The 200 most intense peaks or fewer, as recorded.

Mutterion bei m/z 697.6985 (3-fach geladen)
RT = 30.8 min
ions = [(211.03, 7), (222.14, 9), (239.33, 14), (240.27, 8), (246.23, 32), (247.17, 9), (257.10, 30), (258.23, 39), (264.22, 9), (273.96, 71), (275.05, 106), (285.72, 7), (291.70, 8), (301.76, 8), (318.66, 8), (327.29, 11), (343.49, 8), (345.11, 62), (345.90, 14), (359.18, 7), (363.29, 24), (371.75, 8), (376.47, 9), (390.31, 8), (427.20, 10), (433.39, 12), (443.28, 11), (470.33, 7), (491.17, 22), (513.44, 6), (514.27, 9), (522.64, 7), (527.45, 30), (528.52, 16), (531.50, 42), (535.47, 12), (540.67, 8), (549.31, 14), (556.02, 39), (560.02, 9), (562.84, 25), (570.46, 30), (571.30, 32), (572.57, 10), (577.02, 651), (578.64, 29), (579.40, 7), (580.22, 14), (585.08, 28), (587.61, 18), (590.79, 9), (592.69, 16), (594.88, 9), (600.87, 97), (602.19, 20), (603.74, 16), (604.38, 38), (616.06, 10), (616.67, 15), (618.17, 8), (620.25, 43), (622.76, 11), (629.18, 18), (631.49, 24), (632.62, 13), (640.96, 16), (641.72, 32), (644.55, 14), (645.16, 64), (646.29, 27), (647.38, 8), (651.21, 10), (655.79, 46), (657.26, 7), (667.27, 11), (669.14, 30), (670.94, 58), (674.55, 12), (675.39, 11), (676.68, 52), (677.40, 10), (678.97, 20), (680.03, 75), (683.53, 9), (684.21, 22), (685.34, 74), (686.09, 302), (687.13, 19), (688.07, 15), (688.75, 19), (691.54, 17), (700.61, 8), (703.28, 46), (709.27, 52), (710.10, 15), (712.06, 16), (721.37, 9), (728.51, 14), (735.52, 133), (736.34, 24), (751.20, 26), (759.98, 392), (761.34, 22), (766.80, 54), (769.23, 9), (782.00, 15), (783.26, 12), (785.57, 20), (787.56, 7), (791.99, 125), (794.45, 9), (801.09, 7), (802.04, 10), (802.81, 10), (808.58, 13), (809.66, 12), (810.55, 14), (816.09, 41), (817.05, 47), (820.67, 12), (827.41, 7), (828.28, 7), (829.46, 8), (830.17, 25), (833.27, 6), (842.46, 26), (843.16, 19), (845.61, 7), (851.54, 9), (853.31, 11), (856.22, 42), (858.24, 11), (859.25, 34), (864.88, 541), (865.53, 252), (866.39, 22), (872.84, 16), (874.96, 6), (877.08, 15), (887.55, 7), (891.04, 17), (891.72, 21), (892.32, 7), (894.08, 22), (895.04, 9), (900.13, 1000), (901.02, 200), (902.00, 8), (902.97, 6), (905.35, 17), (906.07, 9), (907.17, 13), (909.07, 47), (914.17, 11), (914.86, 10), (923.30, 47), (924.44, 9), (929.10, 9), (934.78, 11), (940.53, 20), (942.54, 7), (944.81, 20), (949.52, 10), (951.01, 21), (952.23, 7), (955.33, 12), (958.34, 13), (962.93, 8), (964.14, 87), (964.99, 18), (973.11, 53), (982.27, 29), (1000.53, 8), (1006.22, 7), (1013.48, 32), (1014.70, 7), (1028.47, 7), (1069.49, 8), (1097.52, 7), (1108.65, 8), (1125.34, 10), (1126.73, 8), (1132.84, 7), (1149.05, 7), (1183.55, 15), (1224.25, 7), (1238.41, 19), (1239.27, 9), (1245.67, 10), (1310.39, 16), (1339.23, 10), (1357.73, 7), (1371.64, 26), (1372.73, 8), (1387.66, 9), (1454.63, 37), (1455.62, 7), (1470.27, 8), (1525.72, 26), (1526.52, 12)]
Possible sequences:
* QYAPITENLRSDVLTDQK | confident
Modified residues: none; Bonds covered: 10 of 17; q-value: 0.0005; Neutral mass: 2090.074 Da; Residues whose order the peaks leave open: P4-I5, E7-L9, R10-D12, T15-D16, Q17-K18
Ion assignments: 491.17 [y4], 246.23 [y4++], 604.38 [y5], 703.28 [y6], 531.50 [y9++], 709.27 [y12++], 759.98 [y13++], 864.88 [y15++], 577.02 [y15+++], 600.87 [y16+++], 982.27 [y17++], 363.29 [b3], 909.07 [b16++], 258.23 [y2-NH3], 685.34 [y6-H2O], 345.11 [b3-H2O], 686.09 [b12-H2O++], 735.52 [b13-H2O++], 791.99 [b14-H2O++], 964.14 [b17-H2O++], 275.05 [y2 or b2-NH3], 900.13 [b16-H2O++ or y16++]

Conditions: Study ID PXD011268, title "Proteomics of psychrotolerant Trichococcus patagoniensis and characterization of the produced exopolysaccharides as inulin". Sample origin: Trichococcus patagoniensis. Sample details: strain: DSM 18806T; material: cells; treatment: growth at 30 °C; extract: French press lysate, in-gel tryptic digest; fraction: gel slice b. Digestion: trypsin. Which instrument and fragmentation? LTQ Orbitrap and CID. The fragment scans are low resolution (about ±0.5 m/z).